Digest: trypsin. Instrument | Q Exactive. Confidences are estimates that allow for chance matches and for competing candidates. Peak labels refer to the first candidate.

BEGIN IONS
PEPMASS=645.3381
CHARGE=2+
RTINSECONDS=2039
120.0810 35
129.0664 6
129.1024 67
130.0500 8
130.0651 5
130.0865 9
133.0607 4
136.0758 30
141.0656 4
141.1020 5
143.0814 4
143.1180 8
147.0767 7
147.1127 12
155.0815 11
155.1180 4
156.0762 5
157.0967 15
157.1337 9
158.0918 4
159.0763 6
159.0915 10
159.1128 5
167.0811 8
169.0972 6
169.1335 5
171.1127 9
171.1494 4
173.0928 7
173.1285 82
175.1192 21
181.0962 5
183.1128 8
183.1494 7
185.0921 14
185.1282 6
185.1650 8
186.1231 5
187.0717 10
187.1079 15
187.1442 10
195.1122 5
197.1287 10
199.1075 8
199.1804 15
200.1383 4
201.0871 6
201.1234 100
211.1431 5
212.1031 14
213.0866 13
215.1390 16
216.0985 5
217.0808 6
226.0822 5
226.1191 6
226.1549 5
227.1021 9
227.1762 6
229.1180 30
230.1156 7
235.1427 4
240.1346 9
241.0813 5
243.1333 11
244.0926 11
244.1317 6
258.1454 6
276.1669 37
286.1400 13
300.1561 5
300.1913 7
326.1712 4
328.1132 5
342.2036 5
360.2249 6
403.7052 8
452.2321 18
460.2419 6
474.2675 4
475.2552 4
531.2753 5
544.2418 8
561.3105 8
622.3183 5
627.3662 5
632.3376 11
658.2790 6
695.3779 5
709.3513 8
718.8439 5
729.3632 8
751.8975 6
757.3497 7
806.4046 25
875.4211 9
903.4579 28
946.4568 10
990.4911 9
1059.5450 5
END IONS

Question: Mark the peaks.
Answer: {"y1+ +K": 147.1127, "y3+ +NV": 360.2249, "y4+ +D": 475.2552, "y5+ +F": 622.3183, "y6+ +S": 709.3513, "y7+ +P": 806.4046, "y7++": 403.7052, "y8+ +P": 903.4579, "y8++": 452.2321, "y9+ +S": 990.4911, "b2+ +SI": 201.1234, "b3+ +V": 300.1913, "y1-H2O+": 129.1024, "y1-NH3+": 130.0865, "b2-H2O+": 183.1128, "a2+": 173.1285, "internal PPSFD": 544.2418, "internal PPSFDN": 658.2790, "Imm-F": 120.0810}

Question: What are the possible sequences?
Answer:
  SIVSPPSFDNVK [99%]

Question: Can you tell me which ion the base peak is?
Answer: m/z 201.1234 represents b2+, namely the first 2 residues (SI), charge 1+.